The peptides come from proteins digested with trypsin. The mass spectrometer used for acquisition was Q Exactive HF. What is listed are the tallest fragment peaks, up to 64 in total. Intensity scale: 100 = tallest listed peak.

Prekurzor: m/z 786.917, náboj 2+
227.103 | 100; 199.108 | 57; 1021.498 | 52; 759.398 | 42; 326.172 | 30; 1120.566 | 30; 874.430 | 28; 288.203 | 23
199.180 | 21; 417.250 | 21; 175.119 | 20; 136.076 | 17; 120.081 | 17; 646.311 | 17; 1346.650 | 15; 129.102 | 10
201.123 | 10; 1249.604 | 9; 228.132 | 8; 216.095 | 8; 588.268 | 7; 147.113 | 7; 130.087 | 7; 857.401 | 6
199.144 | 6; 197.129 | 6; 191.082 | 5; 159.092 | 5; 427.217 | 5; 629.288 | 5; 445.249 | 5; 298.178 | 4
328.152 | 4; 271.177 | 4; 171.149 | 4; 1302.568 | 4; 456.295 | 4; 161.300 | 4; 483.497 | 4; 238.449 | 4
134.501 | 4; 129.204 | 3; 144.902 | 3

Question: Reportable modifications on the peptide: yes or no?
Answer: No, none to report.

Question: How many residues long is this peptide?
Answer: 13 residues.

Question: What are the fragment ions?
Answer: immonium F 120.081 | y1 175.119 | int. PE-CO 199.108 | a2 199.180 | int. PE 227.103 | int. IN 228.132 | y2-NH3 271.177 | y2 288.203 | int. PEV 326.172 | y3 417.250 | int. PEVFD 588.268 | y5-NH3 629.288 | y5 646.311 | y6 759.398 | y7-NH3 857.401 | y7 874.430 | y8 1021.498 | y9 1120.566 | y10 1249.604 | y11 1346.650

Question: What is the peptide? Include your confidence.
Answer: LIPEVFDINDELR
Est. probability: 99%

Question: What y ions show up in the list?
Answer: y1, y2, y3, y5, y6, y7, y8, y9, y10 and y11.

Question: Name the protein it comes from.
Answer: Glutamate 5-kinase (proB, B4EUV0, Proteus mirabilis), residues 187 to 199.

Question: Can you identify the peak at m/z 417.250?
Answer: The annotation at m/z 417.250 is y3, which stands for the last 3 residues (ELR), charge 1+.